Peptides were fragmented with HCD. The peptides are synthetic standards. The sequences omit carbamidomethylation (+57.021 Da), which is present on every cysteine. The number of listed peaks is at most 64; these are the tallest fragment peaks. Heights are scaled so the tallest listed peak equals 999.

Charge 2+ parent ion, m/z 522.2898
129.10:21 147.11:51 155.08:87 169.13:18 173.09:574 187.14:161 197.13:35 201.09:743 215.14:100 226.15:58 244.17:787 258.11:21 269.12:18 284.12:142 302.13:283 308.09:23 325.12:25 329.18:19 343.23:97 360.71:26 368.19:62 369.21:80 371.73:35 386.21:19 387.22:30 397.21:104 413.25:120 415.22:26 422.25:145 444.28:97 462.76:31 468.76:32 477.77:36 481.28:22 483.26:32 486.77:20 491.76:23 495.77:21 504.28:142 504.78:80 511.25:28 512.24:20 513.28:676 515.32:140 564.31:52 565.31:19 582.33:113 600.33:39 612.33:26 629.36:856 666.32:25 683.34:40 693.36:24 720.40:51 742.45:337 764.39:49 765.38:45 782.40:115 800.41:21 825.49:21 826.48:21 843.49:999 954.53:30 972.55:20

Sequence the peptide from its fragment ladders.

The precursor, m/z 522.2898 with charge state 2+, has neutral mass 1042.565 Da.

y series, read from the C-terminus, starting from water plus a proton (19.018):
y1 147.11: +128.09 = K
y2 244.17: +97.06 = P
y3 343.23: +99.06 = V
y4 444.28: +101.05 = T
y5 515.32: +71.04 = A
y6 629.36: +114.04 = N
y7 742.45: +113.09 = L/I
y8 843.49: +101.04 = T
Taking the last y ion from MH+ leaves 200.08 = possibly A + E

b ions, from the N-terminus, starting at a proton (1.007):
b2 201.09: +200.08 = possibly A + E
b3 302.13: +101.04 = T
b4 415.22: +113.09 = L/I
b? 800.41: +385.19 = an unassigned stretch
Step from the last b ion to MH+ less water: 225.15 = possibly K + P

Combined: [200.08]TLNATVPK. These steps give only the mass of each gap. Each L may be isoleucine.

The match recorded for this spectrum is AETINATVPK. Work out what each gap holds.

200.08 = AE (calculated 200.080)
The whole peptide comes to 1042.566 Da, against 1042.565 measured.

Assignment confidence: 0.99
Labelled peaks:
129.10,y1-H2O
147.11,y1
169.13,VP-CO internal
173.09,a2
187.14,TI-CO internal
197.13,VP internal
201.09,b2
215.14,TI internal
226.15,y2-H2O
244.17,y2
284.12,b3-H2O
302.13,b3
329.18,TIN internal
343.23,y3
369.21,ATVP internal
371.73,y7²⁺
386.21,NATV internal
387.22,a4
397.21,b4-H2O
413.25,y8-H2O²⁺
415.22,b4
422.25,y8²⁺
444.28,y4
477.77,y9-H2O²⁺
486.77,y9²⁺
511.25,b5-H2O
512.24,b5-NH3
513.28,precursor-H2O²⁺
515.32,y5
612.33,y6-NH3
629.36,y6
683.34,b7-H2O
742.45,y7
782.40,b8-H2O
800.41,b8
825.49,y8-H2O
843.49,y8
954.53,y9-H2O